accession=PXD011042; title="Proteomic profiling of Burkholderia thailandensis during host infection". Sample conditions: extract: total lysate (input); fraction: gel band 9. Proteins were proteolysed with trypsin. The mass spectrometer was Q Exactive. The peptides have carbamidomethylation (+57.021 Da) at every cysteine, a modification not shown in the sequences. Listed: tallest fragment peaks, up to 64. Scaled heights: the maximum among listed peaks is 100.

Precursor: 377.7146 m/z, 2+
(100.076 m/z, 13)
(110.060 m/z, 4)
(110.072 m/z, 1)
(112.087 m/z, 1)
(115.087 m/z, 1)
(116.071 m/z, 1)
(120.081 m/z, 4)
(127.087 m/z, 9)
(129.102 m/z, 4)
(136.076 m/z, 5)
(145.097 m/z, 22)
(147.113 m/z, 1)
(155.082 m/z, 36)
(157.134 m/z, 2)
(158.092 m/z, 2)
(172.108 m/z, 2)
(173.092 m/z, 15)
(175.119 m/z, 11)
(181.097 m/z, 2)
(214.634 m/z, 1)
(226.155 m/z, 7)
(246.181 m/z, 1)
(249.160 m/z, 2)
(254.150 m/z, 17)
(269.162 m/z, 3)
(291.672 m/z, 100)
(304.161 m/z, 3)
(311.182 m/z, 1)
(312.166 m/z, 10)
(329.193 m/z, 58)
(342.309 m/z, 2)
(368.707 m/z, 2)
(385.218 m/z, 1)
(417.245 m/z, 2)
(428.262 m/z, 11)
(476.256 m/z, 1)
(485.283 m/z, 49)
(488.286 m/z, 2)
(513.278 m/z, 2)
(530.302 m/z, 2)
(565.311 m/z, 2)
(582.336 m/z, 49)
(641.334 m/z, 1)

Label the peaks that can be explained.
291.672	y6++
329.193	y3
485.283	y5
582.336	y6
155.082	b2-H2O
145.097	a2
254.150	internal-PGV
173.092	b2
175.119	y1
428.262	y4
312.166	y3-NH3
158.092	y1-NH3
368.707	precursor-H2O++
565.311	y6-NH3
112.087	immonium R-NH3
311.182	y3-H2O
214.634	y4++

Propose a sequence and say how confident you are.
- ATPGVPGR [0.99]

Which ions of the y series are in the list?
y1, y3, y4, y5 and y6.

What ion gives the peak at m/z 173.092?
The annotation at m/z 173.092 is b2, which stands for the first 2 residues (AT), charge 1+.

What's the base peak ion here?
You are looking at y6++ at m/z 291.672, which corresponds to the last 6 residues (PGVPGR), charge 2+.

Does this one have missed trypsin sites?
No site was missed.